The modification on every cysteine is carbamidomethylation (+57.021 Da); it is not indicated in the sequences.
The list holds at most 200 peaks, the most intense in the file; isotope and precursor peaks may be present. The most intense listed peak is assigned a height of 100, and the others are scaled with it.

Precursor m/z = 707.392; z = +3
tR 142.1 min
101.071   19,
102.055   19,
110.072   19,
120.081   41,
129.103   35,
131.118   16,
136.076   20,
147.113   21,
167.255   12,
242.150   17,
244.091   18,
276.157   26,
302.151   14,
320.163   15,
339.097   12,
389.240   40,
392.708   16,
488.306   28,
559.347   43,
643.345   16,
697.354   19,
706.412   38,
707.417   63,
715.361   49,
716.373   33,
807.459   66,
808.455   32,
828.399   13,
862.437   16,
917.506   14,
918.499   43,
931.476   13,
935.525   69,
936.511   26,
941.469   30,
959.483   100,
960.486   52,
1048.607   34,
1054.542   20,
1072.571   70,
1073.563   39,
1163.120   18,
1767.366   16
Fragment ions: y(1) 147.113 | y(2) 276.157 | y(3) 389.240 | y(4) 488.306 | y(5) 559.347 | y(7) 807.459 | y(8) 935.525 | y(9) 1048.607 | b(3) 244.091 | b(7) 715.361 | b(9) 959.483 | b(10) 1072.571 | y(1)-H2O 129.103 | y(8)-H2O 917.506 | y(8)-NH3 918.499 | b(7)-H2O 697.354 | b(9)-H2O 941.469 | b(10)-H2O 1054.542 | int(LQ) 242.150 | int(TFA-H2O) 302.151 | int(TFA) 320.163 | imm. Q 101.071 | imm. E 102.055 | imm. F 120.081 | y(7) M+1 808.455 | b(9) M+1 960.486
Call: GGEIKETPFLLQTFAVLEK
ID confidence: confident
Mods: none | Explained intensity: 71% | Protein match: Small ribosomal subunit protein uS4m (NAM9, P27929) | Taxon: Saccharomyces cerevisiae

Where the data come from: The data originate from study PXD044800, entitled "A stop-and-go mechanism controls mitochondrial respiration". Origin (species): Saccharomyces cerevisiae. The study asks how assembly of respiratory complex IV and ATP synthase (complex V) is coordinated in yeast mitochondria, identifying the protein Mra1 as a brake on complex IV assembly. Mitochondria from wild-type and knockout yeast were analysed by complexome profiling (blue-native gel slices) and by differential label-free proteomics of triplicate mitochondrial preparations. Conditions of this sample: material: mitochondria. The peptides come from proteins digested with trypsin. Tandem mass spectra were obtained on Orbitrap Exploris 480.